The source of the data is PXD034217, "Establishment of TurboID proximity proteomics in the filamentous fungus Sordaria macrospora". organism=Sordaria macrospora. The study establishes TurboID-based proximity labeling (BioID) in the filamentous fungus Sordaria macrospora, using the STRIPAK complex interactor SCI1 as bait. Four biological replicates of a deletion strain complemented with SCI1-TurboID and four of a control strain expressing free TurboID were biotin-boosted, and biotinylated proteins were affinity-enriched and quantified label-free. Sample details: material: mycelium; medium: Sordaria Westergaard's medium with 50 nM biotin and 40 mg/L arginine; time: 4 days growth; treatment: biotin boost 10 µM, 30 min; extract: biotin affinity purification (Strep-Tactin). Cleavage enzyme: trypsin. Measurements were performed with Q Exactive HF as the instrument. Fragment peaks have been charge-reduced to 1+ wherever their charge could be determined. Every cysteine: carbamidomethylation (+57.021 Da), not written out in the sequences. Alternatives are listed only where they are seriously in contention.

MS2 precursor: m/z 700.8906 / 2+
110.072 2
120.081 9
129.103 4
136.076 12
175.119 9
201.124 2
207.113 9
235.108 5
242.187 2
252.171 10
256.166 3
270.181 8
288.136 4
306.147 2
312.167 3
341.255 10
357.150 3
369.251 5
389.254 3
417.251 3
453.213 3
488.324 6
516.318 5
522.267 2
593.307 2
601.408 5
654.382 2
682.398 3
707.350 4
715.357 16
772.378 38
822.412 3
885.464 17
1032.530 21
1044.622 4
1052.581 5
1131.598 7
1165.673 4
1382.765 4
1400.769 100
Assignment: [+27.9949]-KIVFIGPPGSAMR (prob. 45%); K[+27.9949]IVFIGPPGSAMR (prob. 45%)
Protein: Biotin carboxylase (SMACR_09567, A0A8S8ZG96)
Taxon: Sordaria macrospora
Observed mass: 1399.767 Da
Peak assignments, assuming the first:
* 175.119 = y1
* 715.357 = y7
* 772.378 = y8
* 885.464 = y9
* 1032.530 = y10
* 1131.598 = y11
* 270.181 = b2
* 369.251 = b3
* 516.318 = b4
* 252.171 = b2-18
* 129.103 = a1
* 242.187 = a2
* 341.255 = a3
* 488.324 = a4
* 1400.769 = parent
* 417.251 = internal-VFIG
* 120.081 = immonium F